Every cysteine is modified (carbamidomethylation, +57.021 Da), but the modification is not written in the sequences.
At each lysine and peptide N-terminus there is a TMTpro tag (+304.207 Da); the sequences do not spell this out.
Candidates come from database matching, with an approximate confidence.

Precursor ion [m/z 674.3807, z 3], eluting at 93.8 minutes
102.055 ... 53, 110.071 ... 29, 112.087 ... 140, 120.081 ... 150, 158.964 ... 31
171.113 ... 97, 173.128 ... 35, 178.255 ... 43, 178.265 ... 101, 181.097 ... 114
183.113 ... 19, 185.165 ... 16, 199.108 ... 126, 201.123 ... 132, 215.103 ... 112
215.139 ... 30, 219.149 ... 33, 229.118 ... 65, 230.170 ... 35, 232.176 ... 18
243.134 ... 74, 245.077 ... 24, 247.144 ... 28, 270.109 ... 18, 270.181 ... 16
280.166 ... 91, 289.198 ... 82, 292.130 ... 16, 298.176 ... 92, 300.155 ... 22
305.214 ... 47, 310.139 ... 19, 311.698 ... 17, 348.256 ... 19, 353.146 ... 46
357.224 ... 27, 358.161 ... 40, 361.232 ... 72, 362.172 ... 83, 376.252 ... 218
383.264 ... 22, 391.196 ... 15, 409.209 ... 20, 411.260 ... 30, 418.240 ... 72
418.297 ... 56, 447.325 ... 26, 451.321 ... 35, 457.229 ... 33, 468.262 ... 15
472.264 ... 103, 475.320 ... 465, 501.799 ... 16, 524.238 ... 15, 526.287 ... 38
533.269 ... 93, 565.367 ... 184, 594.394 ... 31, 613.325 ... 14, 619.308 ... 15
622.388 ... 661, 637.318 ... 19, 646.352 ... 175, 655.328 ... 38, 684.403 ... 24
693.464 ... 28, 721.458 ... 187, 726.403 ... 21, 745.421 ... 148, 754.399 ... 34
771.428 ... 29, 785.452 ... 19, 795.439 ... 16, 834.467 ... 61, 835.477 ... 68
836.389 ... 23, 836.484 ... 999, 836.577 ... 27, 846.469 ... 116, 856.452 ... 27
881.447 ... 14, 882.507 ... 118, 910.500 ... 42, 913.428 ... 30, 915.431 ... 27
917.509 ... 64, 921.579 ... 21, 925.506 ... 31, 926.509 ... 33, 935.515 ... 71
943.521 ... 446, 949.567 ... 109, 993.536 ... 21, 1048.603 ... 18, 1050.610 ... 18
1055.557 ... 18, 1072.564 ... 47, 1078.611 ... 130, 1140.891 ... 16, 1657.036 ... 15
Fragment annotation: none
Likeliest peptide: no peptide assigned
Neutral mass: 2020.120 Da

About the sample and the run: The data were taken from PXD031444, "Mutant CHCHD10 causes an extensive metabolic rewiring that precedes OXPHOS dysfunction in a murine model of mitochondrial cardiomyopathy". The sample comes from Mus musculus. The sample: material: heart. Proteolytic enzyme: trypsin. The peptide ions were fragmented by HCD; the mass spectrometer was Orbitrap Fusion Lumos.